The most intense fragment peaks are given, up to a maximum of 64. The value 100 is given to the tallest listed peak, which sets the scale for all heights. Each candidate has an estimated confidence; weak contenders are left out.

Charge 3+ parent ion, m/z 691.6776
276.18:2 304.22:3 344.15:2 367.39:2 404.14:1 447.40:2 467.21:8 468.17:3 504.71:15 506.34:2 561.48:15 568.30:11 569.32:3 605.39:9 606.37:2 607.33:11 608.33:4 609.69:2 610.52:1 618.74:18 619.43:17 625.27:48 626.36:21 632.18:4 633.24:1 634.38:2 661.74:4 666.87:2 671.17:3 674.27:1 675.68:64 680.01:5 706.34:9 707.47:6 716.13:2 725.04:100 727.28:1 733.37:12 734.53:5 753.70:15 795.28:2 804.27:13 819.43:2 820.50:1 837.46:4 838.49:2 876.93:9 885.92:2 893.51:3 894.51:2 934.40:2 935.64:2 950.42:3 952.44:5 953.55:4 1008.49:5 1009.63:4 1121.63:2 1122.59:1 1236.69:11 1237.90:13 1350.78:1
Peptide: (+229.16)-EFVQC(+57.02)DLDIVGTYER [confident]
Modifications: a TMT 6/10/11-plex tag on the N-terminus and carbamidomethylation on C5
Monoisotopic mass: 2072.0087 Da
Error: +1.1 ppm
Backbone bonds with an ion: 12 of 14
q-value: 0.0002
Labelled peaks:
- y2, 304.22
- y3, 467.21
- y3 isotope, 468.17
- b6^2+, 504.71
- b7^2+, 561.48
- y4, 568.30
- y4 isotope, 569.32
- b3, 605.39
- b3 isotope, 606.37
- y5-H2O, 607.33
- b8^2+, 618.74
- y5, 625.27
- y5 isotope, 626.36
- y11-H2O^2+, 661.74
- b9^2+, 675.68
- y6-H2O, 706.34
- b10^2+, 725.04
- b4, 733.37
- b4 isotope, 734.53
- b11^2+, 753.70
- b12^2+, 804.27
- y7, 837.46
- y7 isotope, 838.49
- b13-H2O^2+ or b13-NH3^2+, 876.93
- b5, 893.51
- b5 isotope, 894.51
- y8-H2O, 934.40
- b14^2+, 950.42
- y8, 952.44
- y8 isotope, 953.55
- b6, 1008.49
- b6 isotope, 1009.63
- b7, 1121.63
- b7 isotope, 1122.59
- b8, 1236.69

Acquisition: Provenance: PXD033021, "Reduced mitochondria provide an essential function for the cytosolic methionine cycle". The sample is from Paratrimastix pyriformis. The sample: material: cells; tmt channels: differential centrifugation subcellular fractions (LOPIT). The protease used was trypsin. Fragmentation was carried out by CID, with Orbitrap Fusion as the instrument. MS2 resolution: low (0.5 m/z tolerance).